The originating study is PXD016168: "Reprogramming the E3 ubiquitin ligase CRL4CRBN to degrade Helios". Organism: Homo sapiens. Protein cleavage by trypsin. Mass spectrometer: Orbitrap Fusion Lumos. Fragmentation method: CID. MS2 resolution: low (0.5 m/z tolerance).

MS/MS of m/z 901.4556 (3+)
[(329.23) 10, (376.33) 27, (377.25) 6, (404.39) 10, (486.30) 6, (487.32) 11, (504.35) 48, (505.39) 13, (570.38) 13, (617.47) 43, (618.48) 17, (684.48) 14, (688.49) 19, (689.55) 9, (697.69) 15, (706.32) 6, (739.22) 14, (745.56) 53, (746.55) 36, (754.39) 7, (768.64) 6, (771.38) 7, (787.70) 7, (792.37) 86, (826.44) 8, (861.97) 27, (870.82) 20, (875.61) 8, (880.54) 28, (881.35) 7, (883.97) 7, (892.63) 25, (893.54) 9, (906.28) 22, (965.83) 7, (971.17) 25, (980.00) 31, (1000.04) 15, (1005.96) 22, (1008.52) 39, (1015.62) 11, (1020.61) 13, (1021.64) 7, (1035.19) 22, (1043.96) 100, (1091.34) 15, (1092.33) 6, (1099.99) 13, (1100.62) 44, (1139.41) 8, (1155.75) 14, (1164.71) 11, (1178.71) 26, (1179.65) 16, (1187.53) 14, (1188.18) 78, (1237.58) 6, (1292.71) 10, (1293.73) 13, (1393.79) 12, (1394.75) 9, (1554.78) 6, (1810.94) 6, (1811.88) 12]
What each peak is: 376.33: y1 +K(tmt) | 504.35: y2 +Q | 617.47: y3 +L | 688.49: y4 +A | 745.56: y5 +G | 892.63: y6 +F | 1020.61: y8 +GA | 706.32: y11^2 +TC(cam)E | 570.38: b3 +(tmt)-NLL | 684.48: b4 +N | 771.38: b5 +S | 1015.62: b7 +ED | 1178.71: b8 +Y | 1292.71: b9 +N | 697.69: b10^2 +T | 870.82: b13^2 +C(cam)EG | 1810.94: b14 +A | 906.28: b14^2 | 1043.96: b17^2 +FGA | 1099.99: b18^2 +L | 486.30: y2-18 | 487.32: y2-17 | 875.61: y6-17 | 768.64: b11-18^2 | 1091.34: b18-18^2 | 1393.79: b10 or y11-17 | 377.25: y1 13C | 505.39: y2 13C | 618.48: y3 13C | 689.55: y4 13C | 893.54: y6 13C | 1021.64: y8 13C | 1179.65: b8 13C
Peptide: (tmt)-NLLNSEDYNTC(cam)EGAFGALQK(tmt) (0.99)
PTMs: a TMT 6/10/11-plex tag on the N-terminus, carbamidomethylation on C11 and a TMT 6/10/11-plex tag on K20
Monoisotopic mass: 2701.3423 Da
Precursor error: +1.0 ppm
Bonds covered: 15 of 19
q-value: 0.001
From protein: Transportin-2 (TNPO2, O14787)
Location: 133-152
Organism: Homo sapiens
Observed mass: 2701.345 Da